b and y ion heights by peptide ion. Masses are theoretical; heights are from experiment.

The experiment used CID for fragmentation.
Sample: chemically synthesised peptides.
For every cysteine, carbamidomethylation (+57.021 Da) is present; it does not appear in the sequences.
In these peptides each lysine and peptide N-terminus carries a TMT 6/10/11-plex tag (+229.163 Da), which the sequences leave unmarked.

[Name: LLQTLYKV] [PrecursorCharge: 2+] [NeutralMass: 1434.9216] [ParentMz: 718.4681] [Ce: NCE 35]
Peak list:
  343.254  0.53 b1
  376.249  0.02 y4++
  456.338  0.43 b2
  475.344  0.23 y2
  490.803  0.04 y6++
  547.345  0.01 y7++
  584.397  0.36 b3
  638.407  0.49 y3
  659.929  1.00 b7++
  685.445  0.32 b4
  751.492  0.23 y4
  798.529  0.26 b5
  852.539  0.41 y5
  961.592  0.22 b6
  980.598  0.47 y6
  1093.682  0.57 y7
//

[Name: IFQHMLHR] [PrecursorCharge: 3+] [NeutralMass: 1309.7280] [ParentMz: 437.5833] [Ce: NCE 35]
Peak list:
  156.593  0.02 y2++
  175.119  0.24 y1
  278.655  0.06 y4++
  312.178  0.18 y2
  343.254  0.06 b1
  347.184  0.25 y5++
  378.224  0.92 b4++
  411.214  0.02 y6++
  425.262  0.97 y3
  443.744  0.19 b5++
  484.748  0.03 y7++
  490.323  0.16 b2
  500.286  0.19 b6++
  556.302  0.96 y4
  568.815  0.33 b7++
  618.381  1.00 b3
  693.361  0.17 y5
  755.440  0.14 b4
  886.481  0.02 b5
  999.565  0.06 b6
//

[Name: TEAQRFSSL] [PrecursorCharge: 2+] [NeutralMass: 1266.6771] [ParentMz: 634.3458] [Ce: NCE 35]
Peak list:
  219.134  0.11 y2
  306.166  0.02 y3
  331.218  0.22 b1
  369.201  0.01 y6++
  404.719  0.02 y7++
  408.232  0.85 b5++
  453.234  0.04 y4
  460.260  0.91 b2
  469.241  0.01 y8++
  481.766  0.17 b6++
  525.282  0.38 b7++
  531.298  0.48 b3
  568.799  1.00 b8++
  609.336  0.14 y5
  659.356  0.44 b4
  737.394  0.17 y6
  808.431  0.93 y7
  815.457  0.06 b5
  937.474  0.39 y8
  962.526  0.04 b6
  1049.558  0.04 b7
//